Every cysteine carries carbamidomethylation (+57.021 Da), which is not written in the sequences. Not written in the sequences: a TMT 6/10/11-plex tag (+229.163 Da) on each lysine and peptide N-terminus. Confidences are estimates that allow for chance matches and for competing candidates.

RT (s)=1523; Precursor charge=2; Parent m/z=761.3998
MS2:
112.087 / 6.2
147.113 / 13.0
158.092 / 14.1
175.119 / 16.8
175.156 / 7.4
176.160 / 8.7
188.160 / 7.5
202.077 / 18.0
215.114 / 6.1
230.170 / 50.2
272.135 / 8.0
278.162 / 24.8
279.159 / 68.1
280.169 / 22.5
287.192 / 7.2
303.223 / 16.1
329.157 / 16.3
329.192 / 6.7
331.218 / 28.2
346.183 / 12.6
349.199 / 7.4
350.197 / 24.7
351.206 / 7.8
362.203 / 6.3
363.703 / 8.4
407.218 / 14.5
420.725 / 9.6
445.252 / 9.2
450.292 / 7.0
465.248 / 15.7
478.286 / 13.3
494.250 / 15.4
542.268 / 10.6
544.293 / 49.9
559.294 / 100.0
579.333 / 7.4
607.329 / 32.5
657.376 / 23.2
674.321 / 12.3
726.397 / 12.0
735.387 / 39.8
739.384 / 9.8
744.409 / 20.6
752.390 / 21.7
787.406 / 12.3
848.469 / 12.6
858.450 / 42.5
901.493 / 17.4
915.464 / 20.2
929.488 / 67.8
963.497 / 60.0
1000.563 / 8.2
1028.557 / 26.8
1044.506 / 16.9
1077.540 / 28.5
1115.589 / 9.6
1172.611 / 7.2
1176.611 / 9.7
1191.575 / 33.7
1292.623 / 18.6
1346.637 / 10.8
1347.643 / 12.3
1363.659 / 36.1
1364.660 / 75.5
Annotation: immonium R-NH3 = 112.087, y1-NH3 = 158.092, y1 = 175.119, y2-NH3 = 215.114, tag ion = 230.170, y3-NH3 = 272.135, a1 = 303.223, y4-NH3 = 329.157, b1 = 331.218, y4 = 346.183, y5 = 445.252, a2 = 450.292, b2 = 478.286, y6-NH3 = 542.268, y6 = 559.294, a3 = 579.333, b3 = 607.329, y7 = 674.321, b4 = 735.387, p-H2O++ = 752.390, y8 = 787.406, b5 = 848.469, y9 = 915.464, b6 = 963.497, y10 = 1044.506, b7 = 1077.540, b8 = 1176.611, y11 = 1191.575
ID: TFEQIDNVGGGR
Estimated confidence: 0.99
Formula: C62[13C]4H105N18[15N]O22; Error: +4.2 ppm; Intensity explained: 46%; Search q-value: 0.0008; Measured neutral mass: 1520.785 Da

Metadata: The sample derives from Chryseobacterium sp. P567. Cells lysed in 8 M urea/1% SDS with sonication, BCA quantified, reduced, alkylated, digested; peptides TMT-labelled, pooled, fractionated by high-pH C18 UPLC; fractions analysed on Orbitrap Exploris 480. Recorded for this sample: strain: WX1; material: cells; time: 24 h; medium: doxycycline degradation medium. Digestion protease: trypsin. Spectra were acquired by HCD fragmentation; the instrument was Orbitrap Exploris 480.